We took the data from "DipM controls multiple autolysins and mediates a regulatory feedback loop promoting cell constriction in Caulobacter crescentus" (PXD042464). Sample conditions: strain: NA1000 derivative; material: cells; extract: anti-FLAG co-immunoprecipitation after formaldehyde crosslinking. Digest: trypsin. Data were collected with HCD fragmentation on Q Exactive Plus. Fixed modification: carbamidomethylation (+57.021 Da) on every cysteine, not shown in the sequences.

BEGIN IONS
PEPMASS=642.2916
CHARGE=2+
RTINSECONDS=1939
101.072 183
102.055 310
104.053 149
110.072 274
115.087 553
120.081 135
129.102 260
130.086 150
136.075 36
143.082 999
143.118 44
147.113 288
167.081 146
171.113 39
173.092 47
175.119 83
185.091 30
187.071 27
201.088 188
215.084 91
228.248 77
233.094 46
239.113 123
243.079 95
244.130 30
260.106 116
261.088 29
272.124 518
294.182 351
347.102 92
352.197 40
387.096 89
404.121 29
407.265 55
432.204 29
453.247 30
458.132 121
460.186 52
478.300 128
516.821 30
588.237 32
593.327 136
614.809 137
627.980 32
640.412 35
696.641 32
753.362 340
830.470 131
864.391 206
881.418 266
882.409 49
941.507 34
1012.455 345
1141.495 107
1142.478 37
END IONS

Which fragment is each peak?
b(2)+	143.082
a(2)+	115.087
b(3)+	272.124
y(2)+	294.182
y(8)+	1012.455
y(6)+	753.362
immonium E	102.055
y(1)+	147.113
y(7)+	881.418
y(1)-H2O+	129.102
y(7)-NH3+	864.391
internal-AE	201.088
immonium Q	101.072
y(1)-NH3+	130.086
immonium M	104.053
y(5)+	593.327
immonium F	120.081
y(4)+	478.300
internal-MQ	260.106
y(9)+	1141.495
internal-EM-H2O	243.079
internal-CDA	347.102
y(3)+	407.265
internal-AEMQ	460.186
internal-AE-CO	173.092
internal-EM-CO	233.094
a(3)+	244.130
y(7)-H2O++	432.204
internal-QCD	404.121
internal-EM	261.088
internal-DA	187.071

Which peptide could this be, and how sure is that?
AAEMQCDALFK
Estimated probability: 99%